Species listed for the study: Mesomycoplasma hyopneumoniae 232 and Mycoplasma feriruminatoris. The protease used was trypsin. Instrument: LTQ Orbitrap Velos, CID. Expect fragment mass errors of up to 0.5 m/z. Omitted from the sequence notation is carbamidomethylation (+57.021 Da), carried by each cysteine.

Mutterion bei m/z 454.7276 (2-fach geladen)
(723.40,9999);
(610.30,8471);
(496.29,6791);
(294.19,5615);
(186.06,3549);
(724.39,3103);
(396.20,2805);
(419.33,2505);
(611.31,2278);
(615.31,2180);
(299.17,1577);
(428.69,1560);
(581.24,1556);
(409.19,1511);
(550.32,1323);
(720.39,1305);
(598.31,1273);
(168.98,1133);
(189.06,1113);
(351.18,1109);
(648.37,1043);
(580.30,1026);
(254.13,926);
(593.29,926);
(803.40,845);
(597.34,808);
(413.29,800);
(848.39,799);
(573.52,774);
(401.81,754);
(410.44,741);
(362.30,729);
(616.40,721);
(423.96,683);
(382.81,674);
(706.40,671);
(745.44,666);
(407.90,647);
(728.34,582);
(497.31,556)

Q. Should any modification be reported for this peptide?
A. No, there is none to report.

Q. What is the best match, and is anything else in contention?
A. ANLNSDFK
Conf.: 0.99

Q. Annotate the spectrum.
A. y6 (723.40); y5 (610.30); y4 (496.29); y2 (294.19); b2 (186.06); y6 13C (724.39); b4-NH3 (396.20); y7²⁺ (419.33); y5 13C (611.31); b6 (615.31); b3 (299.17); y3 (409.19); b6-NH3 (598.31); b2-NH3 (168.98); y5-NH3 (593.29); b6-H2O (597.34); b4 (413.29); y6²⁺ (362.30); b6 13C (616.40); y6-NH3 (706.40); b7-NH3 (745.44); y4 13C (497.31)

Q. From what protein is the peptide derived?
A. Lipoprotein (mhp377, Q600S7, Mesomycoplasma hyopneumoniae), residues 632 to 639.

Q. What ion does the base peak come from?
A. For m/z 723.40, the assignment is y6: the last 6 residues (LNSDFK), charge 1+.